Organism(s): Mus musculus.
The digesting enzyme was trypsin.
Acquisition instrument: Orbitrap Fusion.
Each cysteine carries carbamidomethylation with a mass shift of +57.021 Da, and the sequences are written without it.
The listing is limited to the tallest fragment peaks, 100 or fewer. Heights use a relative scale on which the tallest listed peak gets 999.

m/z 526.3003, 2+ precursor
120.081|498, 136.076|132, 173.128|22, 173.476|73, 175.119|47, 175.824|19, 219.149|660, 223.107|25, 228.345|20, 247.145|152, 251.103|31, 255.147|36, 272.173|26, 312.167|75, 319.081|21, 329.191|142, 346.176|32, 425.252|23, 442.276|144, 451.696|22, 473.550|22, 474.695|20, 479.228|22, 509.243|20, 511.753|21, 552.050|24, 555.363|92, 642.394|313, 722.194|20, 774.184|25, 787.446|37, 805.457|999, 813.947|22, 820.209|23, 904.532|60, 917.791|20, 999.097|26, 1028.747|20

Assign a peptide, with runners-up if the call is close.
FVYSLLGPR, 99%

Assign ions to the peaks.
y(7)+: 805.457
a(2)+: 219.149
immonium F: 120.081
y(6)+: 642.394
b(2)+: 247.145
y(4)+: 442.276
y(3)+: 329.191
immonium Y: 136.076
y(5)+: 555.363
y(3)-NH3+: 312.167
y(8)+: 904.532
y(1)+: 175.119
y(7)-H2O+: 787.446
y(2)-NH3+: 255.147
int YS: 251.103
y(2)+: 272.173
int YS-CO: 223.107
y(4)-NH3+: 425.252
b(4)-H2O+: 479.228